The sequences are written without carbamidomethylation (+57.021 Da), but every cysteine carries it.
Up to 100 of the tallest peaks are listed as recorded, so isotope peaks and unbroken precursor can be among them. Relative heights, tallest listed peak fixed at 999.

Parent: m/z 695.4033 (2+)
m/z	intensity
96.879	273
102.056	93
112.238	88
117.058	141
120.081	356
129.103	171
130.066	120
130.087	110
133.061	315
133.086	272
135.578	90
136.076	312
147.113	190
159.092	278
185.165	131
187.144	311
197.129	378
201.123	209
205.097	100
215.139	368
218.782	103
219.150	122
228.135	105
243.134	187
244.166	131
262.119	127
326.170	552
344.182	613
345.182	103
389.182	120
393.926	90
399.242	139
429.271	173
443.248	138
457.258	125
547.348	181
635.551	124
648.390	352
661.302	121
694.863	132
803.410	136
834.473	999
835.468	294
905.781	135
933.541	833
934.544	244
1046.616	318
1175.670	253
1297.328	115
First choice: LTEIVWTSSLIK - 99%
Mods: none; Elemental formula: C65H108N14O19; Monoisotopic mass: 1388.7915 Da; Precursor mass error: +0.4 ppm; Source protein: DNA-directed RNA polymerase III subunit RPC1 (RPO31, P04051); Observed mass: 1388.792 Da
Fragment assignments:
ion	m/z
y7	834.473
y8	933.541
b3	344.182
b3-H2O	326.170
b2-H2O	197.129
b2	215.139
y6	648.390
y9	1046.616
a2	187.144
imm W	159.092
y10	1175.670
y8 13C	934.544
int. SL	201.123
y1	147.113
int. EI	243.134
y5	547.348
y1-H2O	129.103
int. IVW	399.242
int. TEIV	443.248
y1-NH3	130.087
b3 13C	345.182
imm E	102.056

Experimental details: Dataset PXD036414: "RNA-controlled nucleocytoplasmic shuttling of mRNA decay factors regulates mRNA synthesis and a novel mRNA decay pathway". Species of origin: Saccharomyces cerevisiae. Experimental condition: treatment: anti-FLAG pull-down (bait Xrn1-FLAG); extract: SDS-PAGE in-gel tryptic digest. Proteins were cut into peptides with trypsin. Spectra from Q Exactive, fragmentation method HCD.